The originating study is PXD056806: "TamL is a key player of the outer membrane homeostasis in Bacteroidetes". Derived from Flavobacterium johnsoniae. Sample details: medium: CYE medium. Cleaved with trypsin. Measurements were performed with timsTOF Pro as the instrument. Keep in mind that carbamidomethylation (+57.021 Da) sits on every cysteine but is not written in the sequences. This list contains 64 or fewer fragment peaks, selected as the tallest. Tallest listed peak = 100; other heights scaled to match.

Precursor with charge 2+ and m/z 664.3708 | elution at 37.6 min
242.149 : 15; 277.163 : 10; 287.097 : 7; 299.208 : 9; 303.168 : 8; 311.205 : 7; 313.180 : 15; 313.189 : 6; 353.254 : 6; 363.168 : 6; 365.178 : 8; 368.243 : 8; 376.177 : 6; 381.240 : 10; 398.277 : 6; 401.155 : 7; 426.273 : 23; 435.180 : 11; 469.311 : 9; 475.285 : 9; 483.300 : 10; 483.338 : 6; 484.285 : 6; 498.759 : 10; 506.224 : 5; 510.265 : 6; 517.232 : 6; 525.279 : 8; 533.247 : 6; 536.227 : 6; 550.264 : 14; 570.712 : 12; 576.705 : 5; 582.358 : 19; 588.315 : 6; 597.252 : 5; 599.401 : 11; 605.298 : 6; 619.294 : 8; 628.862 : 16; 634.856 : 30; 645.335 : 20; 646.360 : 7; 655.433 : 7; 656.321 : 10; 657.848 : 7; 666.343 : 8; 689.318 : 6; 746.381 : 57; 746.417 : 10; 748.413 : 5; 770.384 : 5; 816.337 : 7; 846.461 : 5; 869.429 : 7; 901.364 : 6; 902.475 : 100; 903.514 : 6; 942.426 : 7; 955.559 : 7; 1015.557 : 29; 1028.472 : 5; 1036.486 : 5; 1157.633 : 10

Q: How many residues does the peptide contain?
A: 14 residues in total.

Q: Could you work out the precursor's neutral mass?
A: Neutral mass: 1326.727 Da; formula: (m/z − 1.00728) × 2.

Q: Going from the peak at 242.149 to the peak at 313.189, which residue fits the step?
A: Delta = 71.040; match: alanine (A) (residue mass 71.037).

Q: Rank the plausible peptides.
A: VAAAIGVTGDAVQR
Estimated confidence: 99%

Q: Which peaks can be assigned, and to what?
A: y9 at 902.48, y7 at 746.38, y10 at 1015.56, b5 at 426.27, y6 at 645.34, b7 at 582.36, b3 at 242.15, y12 at 1157.63, b6 at 483.30, y7-NH3^2 at 365.18, a5 at 398.28, y5 at 588.32, b4 at 313.19